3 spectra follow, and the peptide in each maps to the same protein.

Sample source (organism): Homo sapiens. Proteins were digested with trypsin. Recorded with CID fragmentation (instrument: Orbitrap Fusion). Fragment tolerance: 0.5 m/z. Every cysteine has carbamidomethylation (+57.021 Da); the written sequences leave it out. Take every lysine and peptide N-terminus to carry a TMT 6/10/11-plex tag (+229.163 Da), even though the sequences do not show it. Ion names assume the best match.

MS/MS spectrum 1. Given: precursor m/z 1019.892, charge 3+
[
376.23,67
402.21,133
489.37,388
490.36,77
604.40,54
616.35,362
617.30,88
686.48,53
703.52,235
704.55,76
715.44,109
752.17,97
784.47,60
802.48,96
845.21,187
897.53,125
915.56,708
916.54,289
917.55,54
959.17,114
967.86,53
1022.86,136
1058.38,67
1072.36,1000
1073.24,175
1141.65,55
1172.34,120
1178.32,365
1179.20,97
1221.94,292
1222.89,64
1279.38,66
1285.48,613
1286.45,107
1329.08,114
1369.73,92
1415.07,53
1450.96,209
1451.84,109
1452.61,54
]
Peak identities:
376.23  y1
489.37  y2
604.40  y3
703.52  y4
752.17  y9++
845.21  y11++
959.17  y13++
1172.34  y17++
1221.94  y18++
1279.38  y19++
1329.08  y20++
402.21  b2
616.35  b4
715.44  b5
802.48  b6
1141.65  b9
1369.73  b11
1022.86  b15++
1178.32  b18++
1285.48  b20++
784.47  b6-H2O
897.53  b7-H2O or y6-H2O
915.56  y6 or b7
1072.36  y15++ or b16++
490.36  y2 M+1
617.30  b4 M+1
704.55  y4 M+1
Plausible peptides:
1. GDVDVSLPEVEGEMKVPDVDIK [confident, 99%]

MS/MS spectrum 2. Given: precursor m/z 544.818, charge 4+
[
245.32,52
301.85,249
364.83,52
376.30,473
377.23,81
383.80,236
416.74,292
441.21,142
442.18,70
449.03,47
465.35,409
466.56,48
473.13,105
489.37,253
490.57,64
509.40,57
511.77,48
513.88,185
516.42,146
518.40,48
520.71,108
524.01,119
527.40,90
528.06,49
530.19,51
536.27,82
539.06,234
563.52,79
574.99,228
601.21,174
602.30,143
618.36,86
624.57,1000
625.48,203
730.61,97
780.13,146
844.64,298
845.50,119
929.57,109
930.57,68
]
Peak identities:
376.30  y1
489.37  y2
245.32  y2++
618.36  y3
416.74  y5++
929.57  y6
465.35  y6++
511.77  y9+++
574.99  b6++
624.57  b7++
730.61  b9++
780.13  b10++
844.64  b11++
377.23  y1 M+1
490.57  y2 M+1
930.57  y6 M+1
Plausible peptides:
1. VEGEM(ox)KVPDVEIK [confident, 99%]

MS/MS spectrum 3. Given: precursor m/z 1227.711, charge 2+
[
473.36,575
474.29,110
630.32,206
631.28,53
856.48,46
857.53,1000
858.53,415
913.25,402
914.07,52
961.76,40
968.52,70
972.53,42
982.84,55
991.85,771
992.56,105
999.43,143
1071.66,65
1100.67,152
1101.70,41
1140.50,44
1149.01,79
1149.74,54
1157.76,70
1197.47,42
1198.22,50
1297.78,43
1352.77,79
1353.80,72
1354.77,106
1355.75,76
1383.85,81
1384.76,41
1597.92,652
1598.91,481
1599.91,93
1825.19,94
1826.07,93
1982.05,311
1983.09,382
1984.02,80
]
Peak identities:
473.36  y2
857.53  y5
972.53  y6
1071.66  y7
1297.78  y9
1354.77  y10
856.48  y11++
1825.19  y12
913.25  y12++
999.43  y14++
630.32  b4
1100.67  b6
1157.76  b7
1383.85  b9
1597.92  b11
1982.05  b14
991.85  b14++
961.76  y13-H2O++
474.29  y2 M+1
631.28  b4 M+1
858.53  y5 M+1
1101.70  b6 M+1
1355.75  y10 M+1
1384.76  b9 M+1
1598.91  b11 M+1
1826.07  y12 M+1
1983.09  b14 M+1
Plausible peptides:
1. VEGDLKGPEVDIRDPK [confident, 99%]

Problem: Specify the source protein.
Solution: Neuroblast differentiation-associated protein AHNAK (AHNAK, Q09666).